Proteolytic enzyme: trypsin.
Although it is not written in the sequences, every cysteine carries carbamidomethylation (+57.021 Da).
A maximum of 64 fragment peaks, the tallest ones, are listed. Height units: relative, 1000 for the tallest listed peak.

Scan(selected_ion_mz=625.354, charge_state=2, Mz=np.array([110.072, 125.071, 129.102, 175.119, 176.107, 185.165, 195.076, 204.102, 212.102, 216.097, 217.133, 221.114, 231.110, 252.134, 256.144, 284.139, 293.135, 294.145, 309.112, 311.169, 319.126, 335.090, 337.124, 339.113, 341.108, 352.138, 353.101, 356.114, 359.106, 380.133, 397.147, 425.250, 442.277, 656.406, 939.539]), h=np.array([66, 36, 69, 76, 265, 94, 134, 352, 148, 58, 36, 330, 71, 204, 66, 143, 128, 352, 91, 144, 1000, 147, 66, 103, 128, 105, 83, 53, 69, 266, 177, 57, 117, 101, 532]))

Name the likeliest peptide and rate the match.
NPVPWITPGLR
Conf.: 0.99
Next best: none in contention

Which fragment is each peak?
175.119	y1
195.076	b2-NH3
212.102	b2
294.145	b3-NH3
311.169	b3
425.250	y4-NH3
442.277	y4
656.406	y6
939.539	y8